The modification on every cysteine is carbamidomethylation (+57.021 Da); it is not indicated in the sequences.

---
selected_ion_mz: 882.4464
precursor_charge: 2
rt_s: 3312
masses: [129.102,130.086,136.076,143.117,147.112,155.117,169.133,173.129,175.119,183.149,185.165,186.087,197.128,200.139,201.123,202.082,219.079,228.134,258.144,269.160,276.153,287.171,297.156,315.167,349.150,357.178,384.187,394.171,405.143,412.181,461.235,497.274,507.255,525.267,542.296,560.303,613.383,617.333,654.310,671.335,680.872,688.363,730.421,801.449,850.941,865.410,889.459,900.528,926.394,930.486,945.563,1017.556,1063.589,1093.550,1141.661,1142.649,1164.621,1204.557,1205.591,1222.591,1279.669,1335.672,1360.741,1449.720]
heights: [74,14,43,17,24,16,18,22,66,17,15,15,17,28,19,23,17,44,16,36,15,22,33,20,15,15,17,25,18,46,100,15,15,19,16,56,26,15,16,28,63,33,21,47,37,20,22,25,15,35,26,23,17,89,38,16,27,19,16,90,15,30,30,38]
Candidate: GGSINLEYELQVGQEK - secure
Mods: none; Monoisotopic mass: 1762.8737 Da; Backbone bonds with an ion: 12 of 15; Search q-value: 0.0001; Neutral mass: 1762.878 Da
Fragment ions:
* 147.112 = y1
* 276.153 = y2
* 461.235 = y4
* 560.303 = y5
* 688.363 = y6
* 801.449 = y7
* 930.486 = y8
* 1093.550 = y9
* 1222.591 = y10
* 1335.672 = y11
* 1449.720 = y12
* 202.082 = b3
* 315.167 = b4
* 542.296 = b6
* 671.335 = b7
* 129.102 = y1-H2O
* 130.086 = y1-NH3
* 258.144 = y2-H2O
* 297.156 = b4-H2O
* 412.181 = b5-NH3
* 525.267 = b6-NH3
* 654.310 = b7-NH3
* 287.171 = a4
* 173.129 = internal SI-CO
* 186.087 = internal GQ
* 200.139 = internal IN-CO
* 201.123 = internal SI
* 228.134 = internal IN
* 357.178 = internal NLE
* 136.076 = Imm-Y

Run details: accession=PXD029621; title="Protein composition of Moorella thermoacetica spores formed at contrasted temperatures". Organism(s): Moorella thermoacetica ATCC 39073. Spores lysed by bead beating, proteins given a short SDS-PAGE migration and in-gel trypsin digestion; nanoLC C18 75-min gradient on a Q Exactive Plus, data-dependent HCD, label-free spectral counting. Experimental condition: strain: ATCC 39073; material: spores; treatment: sporulation at 55 °C; medium: meat liver agar; extract: total spore protein extract. The digest was prepared with trypsin. Acquisition details: instrument Exactive Plus, fragmentation HCD.